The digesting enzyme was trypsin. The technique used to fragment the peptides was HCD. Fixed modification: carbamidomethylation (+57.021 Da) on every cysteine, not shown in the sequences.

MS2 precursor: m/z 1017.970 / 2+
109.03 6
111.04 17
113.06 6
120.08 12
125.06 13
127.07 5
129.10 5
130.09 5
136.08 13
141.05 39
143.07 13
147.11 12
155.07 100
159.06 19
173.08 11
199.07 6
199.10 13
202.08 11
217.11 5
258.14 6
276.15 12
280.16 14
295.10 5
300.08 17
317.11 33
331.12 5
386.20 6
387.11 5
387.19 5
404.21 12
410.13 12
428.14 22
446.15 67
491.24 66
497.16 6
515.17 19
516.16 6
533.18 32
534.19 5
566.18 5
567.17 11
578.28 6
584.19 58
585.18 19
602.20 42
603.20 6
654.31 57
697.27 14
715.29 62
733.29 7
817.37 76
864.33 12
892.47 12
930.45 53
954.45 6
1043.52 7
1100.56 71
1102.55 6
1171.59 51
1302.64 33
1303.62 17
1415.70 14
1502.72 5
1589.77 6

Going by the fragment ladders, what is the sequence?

The neutral mass is 2033.925 Da for the 2+ precursor at m/z 1017.970.

y ions: C-terminus first, starting mass water plus a proton (19.018):
y1 147.11: +128.09 = K
y2 276.15: +129.04 = E
y3 404.21: +128.06 = Q
y4 491.24: +87.03 = S
y5 654.31: +163.07 = Y
y6 817.37: +163.06 = Y
y7 930.45: +113.08 = L/I
y8 1043.52: +113.07 = L/I
y9 1100.56: +57.04 = G
y10 1171.59: +71.03 = A
y11 1302.64: +131.05 = M
y 1589.77: +287.13 = a gap that could be M + R, or T + W
The last y ion falls 445.16 short of MH+, which corresponds to a gap, not read here

b ions in order from the N-terminus, measured from a proton (1.007):
b 331.12: +330.11 = a gap, not read here
b 446.15: +115.03 = D
b 533.18: +87.03 = S
b 733.29: +200.11 = a gap that could be L/I + S, or T + V
b 864.33: +131.04 = M

Reading, N- to C-terminus: <gap 330.11>DS<gap 200.11>MAGLLYYSQEK (unresolved stretches are given as masses). Leu and Ile weigh the same, so both are written L.

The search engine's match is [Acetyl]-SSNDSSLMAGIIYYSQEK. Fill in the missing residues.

Gap 330.11 -> [Acetyl]-SSN (330.118)
Gap 200.11 -> SL (200.116)
Total: 2033.925 Da calculated, 2033.925 Da from the precursor.

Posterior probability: 99%
Matched peaks: y1 +K (147.11) | y2 +E (276.15) | y3 +Q (404.21) | y4 +S (491.24) | y5 +Y (654.31) | y6 +Y (817.37) | y7 +I (930.45) | y8 +I (1043.52) | y9 +G (1100.56) | y10 +A (1171.59) | y11 +M (1302.64) | y12 +L (1415.70) | y14 +SS (1589.77) | b3 +[Acetyl]-SSN (331.12) | b4 +D (446.15) | b5 +S (533.18) | b7 +SL (733.29) | b8 +M (864.33) | y1-H2O (129.10) | y1-NH3 (130.09) | y2-H2O (258.14) | y3-H2O (386.20) | y3-NH3 (387.19) | b2-H2O (199.07) | b4-H2O (428.14) | b5-H2O (515.17) | b5-NH3 (516.16) | b6-H2O (602.20) | b6-NH3 (603.20) | b7-H2O (715.29) | SN internal (202.08) | SND internal (317.11) | immonium Y (136.08)